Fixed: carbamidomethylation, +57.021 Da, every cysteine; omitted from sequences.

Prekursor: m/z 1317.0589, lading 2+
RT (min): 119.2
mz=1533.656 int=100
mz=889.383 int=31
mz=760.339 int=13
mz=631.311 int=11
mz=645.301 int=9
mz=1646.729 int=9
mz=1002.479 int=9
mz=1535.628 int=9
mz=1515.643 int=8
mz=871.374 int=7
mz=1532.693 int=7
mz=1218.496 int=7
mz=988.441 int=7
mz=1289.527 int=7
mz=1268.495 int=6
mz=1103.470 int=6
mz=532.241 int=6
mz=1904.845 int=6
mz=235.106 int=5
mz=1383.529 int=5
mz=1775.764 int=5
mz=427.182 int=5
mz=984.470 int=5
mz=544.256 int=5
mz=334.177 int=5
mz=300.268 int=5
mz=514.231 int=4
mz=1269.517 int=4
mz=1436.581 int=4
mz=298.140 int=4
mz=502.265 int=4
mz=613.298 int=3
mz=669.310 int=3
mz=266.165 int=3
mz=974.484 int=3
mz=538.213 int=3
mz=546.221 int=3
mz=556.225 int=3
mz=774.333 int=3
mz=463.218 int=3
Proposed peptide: SFVES[Phospho]VEEIPFADDVEDTYDDK[Label:2H(4)] 0.99
Mods: phosphorylation on S5 and a SILAC label on K22
Chemical formula: C112H158[2H]4N23O48P
Matched intensity: 78%
Cleavages seen: 17 of 21
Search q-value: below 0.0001
Source protein: [F-actin]-monooxygenase MICAL3 (MICAL3, Q7RTP6)
Residues: 1512-1533
Species: Homo sapiens
Labelled peaks: 266.17 [y2]; 544.26 [y4]; 645.30 [y5]; 760.34 [y6]; 889.38 [y7]; 988.44 [y8]; 1103.47 [y9]; 1218.50 [y10]; 1289.53 [y11]; 1436.58 [y12]; 1533.66 [y13]; 1646.73 [y14]; 1775.76 [y15]; 1904.85 [y16]; 235.11 [b2]; 334.18 [b3]; 463.22 [b4]; 871.37 [y7-H2O]; 1515.64 [y13-H2O]; 532.24 [b5-H3PO4]; 631.31 [b6-H3PO4]; 1002.48 [b9-H3PO4]; 546.22 [int PFADD]

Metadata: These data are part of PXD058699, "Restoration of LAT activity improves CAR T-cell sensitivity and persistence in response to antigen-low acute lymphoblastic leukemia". Organism of origin: Homo sapiens. The sample: strain: Jurkat (CD22BBz CAR clone) co-incubated with NALM6; material: cells; time: 15 min co-incubation; extract: phosphopeptides (TiO2 and Fe-NTA enrichment); fraction: high pH fraction 5. The proteins were cleaved with trypsin. Acquired on Q Exactive HF-X with HCD.